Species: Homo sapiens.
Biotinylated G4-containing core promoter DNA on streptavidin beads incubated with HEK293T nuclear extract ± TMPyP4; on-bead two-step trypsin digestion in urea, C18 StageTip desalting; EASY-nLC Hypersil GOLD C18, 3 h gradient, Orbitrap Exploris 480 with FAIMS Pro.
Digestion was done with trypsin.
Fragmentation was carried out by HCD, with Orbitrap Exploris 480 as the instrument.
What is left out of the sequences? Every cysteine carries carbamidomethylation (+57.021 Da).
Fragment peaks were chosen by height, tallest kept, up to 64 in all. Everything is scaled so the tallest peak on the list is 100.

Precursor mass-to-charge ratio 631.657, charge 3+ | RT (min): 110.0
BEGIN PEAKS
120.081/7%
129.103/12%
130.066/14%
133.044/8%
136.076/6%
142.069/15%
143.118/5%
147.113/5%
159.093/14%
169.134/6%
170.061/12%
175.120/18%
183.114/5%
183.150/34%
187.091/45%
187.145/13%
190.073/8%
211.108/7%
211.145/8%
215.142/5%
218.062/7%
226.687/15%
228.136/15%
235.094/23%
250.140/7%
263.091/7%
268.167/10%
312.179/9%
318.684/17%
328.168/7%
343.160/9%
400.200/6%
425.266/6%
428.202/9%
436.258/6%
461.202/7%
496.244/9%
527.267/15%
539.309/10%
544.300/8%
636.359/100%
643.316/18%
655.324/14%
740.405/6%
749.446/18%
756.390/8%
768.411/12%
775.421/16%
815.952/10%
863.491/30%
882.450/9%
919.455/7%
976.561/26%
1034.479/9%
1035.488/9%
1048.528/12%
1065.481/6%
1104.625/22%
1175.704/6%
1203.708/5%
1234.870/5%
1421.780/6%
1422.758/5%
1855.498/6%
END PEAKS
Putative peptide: MMPIGCVQLNLPNLHR (99%)
PTMs: only the fixed ones
Monoisotopic mass: 1891.9583 Da
Matched intensity: 45%
Bond coverage: 11 of 15
Protein match: DNA repair protein complementing XP-C cells (XPC, Q01831)
Residues: 766-781
Organism: Homo sapiens
Residues whose order the peaks leave open: P3-C6
Assigned peaks: 133.044 is imm. C(cam), 175.120 is y1, 235.094 is a2, 263.091 is b2, 268.167 is PIG internal, 312.179 is y2, 318.684 is y5^2+, 425.266 is y3, 428.202 is PIGC internal, 527.267 is PIGCV internal, 539.309 is y4, 544.300 is y9-NH3^2+, 636.359 is y5, 655.324 is PIGCVQ internal, 749.446 is y6, 815.952 is y14^2+, 863.491 is y7, 976.561 is y8, 1104.625 is y9, 1203.708 is y10